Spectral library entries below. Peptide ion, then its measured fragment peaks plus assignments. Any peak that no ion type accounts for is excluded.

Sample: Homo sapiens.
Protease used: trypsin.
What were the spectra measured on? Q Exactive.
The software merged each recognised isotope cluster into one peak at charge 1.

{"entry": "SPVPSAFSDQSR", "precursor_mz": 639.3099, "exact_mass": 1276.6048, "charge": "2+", "m_z": [994.456, 185.092, 157.097, 739.337, 897.397, 284.161, 810.369, 390.206, 1093.526, 266.150, 976.438, 592.268], "y": [1.000, 0.190, 0.091, 0.085, 0.081, 0.076, 0.061, 0.057, 0.034, 0.033, 0.019, 0.018], "assignment": ["y9", "b2", "a2", "y6", "y8", "b3", "y7", "y3", "y10", "b3-H2O", "y9-H2O", "y5"]}
Posterior probability: 99%

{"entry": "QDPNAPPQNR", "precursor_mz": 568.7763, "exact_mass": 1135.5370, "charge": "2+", "m_z": [611.324, 893.460, 212.102, 226.081, 514.275, 682.359, 796.407, 283.139, 438.164, 306.166, 244.091, 175.118], "y": [1.000, 0.312, 0.239, 0.230, 0.136, 0.128, 0.116, 0.099, 0.092, 0.077, 0.057, 0.040], "assignment": ["y5", "y8", "int(PN)", "b2-H2O", "y4", "y6", "y7", "int(PNA)", "b4-NH3", "y5++", "b2", "y1"]}
Posterior probability: 99%

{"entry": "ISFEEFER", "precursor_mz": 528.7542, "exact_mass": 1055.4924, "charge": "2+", "m_z": [943.408, 856.378, 709.310, 580.268, 201.122, 173.127, 175.117, 249.122, 451.228, 277.119, 330.180, 183.112, 304.162], "y": [1.000, 0.681, 0.297, 0.246, 0.204, 0.171, 0.153, 0.091, 0.087, 0.030, 0.030, 0.028, 0.026], "assignment": ["y7", "y6", "y5", "y4", "b2", "a2", "y1", "int(FE-CO)", "y3", "int(FE)", "b3-H2O", "b2-H2O", "y2"]}
Posterior probability: 99%

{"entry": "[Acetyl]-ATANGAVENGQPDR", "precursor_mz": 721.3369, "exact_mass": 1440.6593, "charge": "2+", "m_z": [815.365, 387.199, 457.204, 914.433, 1042.480, 197.092, 572.279, 1156.540, 686.327, 268.127, 985.474, 511.215, 175.118], "y": [1.000, 0.939, 0.748, 0.673, 0.441, 0.377, 0.315, 0.302, 0.299, 0.296, 0.267, 0.263, 0.227], "assignment": ["y7", "y3", "b5", "y8", "y10", "b2-H2O", "y5", "y11", "y6", "b3-H2O", "y9", "b6-NH3", "y1"]}
Posterior probability: 99%

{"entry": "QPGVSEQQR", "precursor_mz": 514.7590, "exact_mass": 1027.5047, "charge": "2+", "m_z": [647.308, 803.397, 560.276, 209.091, 208.106, 175.117, 431.232, 450.727, 303.174, 630.283, 365.177, 244.128], "y": [1.000, 0.549, 0.218, 0.196, 0.172, 0.142, 0.113, 0.101, 0.072, 0.051, 0.032, 0.025], "assignment": ["y5", "y7", "y4", "b2-NH3", "b2-H2O", "y1", "y3", "y8++", "y2", "y5-NH3", "b4-NH3", "int(GVS)"]}
Posterior probability: 99%